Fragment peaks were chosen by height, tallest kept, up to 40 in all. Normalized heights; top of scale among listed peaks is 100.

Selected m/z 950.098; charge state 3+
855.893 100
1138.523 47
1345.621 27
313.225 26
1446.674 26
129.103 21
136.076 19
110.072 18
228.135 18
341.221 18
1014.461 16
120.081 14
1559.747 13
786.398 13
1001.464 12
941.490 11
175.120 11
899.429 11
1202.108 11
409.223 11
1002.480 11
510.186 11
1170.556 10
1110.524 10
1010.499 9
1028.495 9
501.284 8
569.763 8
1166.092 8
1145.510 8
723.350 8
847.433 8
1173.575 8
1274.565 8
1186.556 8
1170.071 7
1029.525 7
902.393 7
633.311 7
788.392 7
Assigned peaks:
mz,ion
175.120,y1
409.223,y3
899.429,y7
1014.461,y8
1145.510,y9
855.893,y14^2+
1170.071,y19^2+
510.186,b5
902.393,b8
1001.464,b9
1138.523,b10
569.763,b10^2+
723.350,b13^2+
1110.524,a10
110.072,immonium H
120.081,immonium F
136.076,immonium Y
Proposed sequence: (pyro)-QPGEDYKTVHPPLEEMDFVEDYAR
ID confidence: 90%
Modifications: cyclisation to pyroglutamate on the N-terminus
Backbone bonds with an ion: 10 of 23
From protein: Methyl-coenzyme M reductase subunit gamma (mcrG, Q6LWZ6)
Position in protein: 47-70
Neutral mass: 2847.272 Da
Residues whose order the peaks leave open: Q1-D5, Y6-T8, P11-L13, F18-D21, Y22-A23

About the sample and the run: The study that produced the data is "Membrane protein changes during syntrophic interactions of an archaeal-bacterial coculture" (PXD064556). Organisms in this study: Nitratidesulfovibrio vulgaris str. Hildenborough and Methanococcus maripaludis S2. Experimental condition: material: whole cells; medium: CCMA medium, anaerobic, 37 °C; time: stationary phase. Peptides were generated by digestion with trypsin. Spectra were acquired by HCD fragmentation; the instrument was Orbitrap Exploris 480.